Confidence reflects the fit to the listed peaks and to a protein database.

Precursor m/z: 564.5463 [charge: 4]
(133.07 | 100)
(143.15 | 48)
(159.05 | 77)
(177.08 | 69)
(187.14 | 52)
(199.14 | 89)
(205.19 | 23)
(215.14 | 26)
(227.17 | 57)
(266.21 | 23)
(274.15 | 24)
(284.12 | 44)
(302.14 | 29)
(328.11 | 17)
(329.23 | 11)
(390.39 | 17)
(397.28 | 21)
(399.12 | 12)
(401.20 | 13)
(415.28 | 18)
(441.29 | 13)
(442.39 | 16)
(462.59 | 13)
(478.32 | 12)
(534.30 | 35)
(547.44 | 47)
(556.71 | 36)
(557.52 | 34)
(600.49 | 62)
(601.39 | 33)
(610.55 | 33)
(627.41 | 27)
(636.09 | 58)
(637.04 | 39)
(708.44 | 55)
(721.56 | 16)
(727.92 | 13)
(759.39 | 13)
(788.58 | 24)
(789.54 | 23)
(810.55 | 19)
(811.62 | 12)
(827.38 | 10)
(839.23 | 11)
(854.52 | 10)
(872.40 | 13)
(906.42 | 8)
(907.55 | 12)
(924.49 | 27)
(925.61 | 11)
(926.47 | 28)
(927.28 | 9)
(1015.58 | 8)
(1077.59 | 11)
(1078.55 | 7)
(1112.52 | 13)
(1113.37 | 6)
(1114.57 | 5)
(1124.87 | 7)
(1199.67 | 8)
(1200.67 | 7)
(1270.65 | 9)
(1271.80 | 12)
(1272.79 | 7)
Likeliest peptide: LLVDWSTGIASGMNYLHLHK, very high
Formula: C103H159N27O28S
Mass error: -0.3 ppm
Explained intensity: 41%
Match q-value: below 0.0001
Taxon: Mus musculus
Peak assignments: 159.05 (W immonium) | 199.14 (a_2+) | 227.17 (b_2+) | 266.21 (y_2-H2O+) | 284.12 (y_2+) | 397.28 (y_3+) | 441.29 (b_4+) | 534.30 (y_4+) | 556.71 (y_9++) | 600.49 (y_10++) | 627.41 (b_5+) | 636.09 (y_11++) | 810.55 (y_6+) | 811.62 (y_6+ M+1) | 854.52 (b_8-H2O+) | 872.40 (b_8+) | 906.42 (y_7-H2O+) | 924.49 (y_7+) | 925.61 (y_7+ M+1) | 1112.52 (y_9+) | 1113.37 (y_9+ M+1) | 1199.67 (y_10+) | 1270.65 (y_11+)

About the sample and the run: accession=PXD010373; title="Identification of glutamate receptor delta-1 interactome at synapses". The biological material was derived from Mus musculus. The sample: strain: Swiss; material: brain synaptic membrane fraction; time: postnatal day 15; extract: immunoprecipitation, on-bead tryptic digest. Digestion was done with trypsin. Spectra were recorded on Orbitrap Fusion Lumos using HCD fragmentation. Fragment tolerance: 0.5 m/z.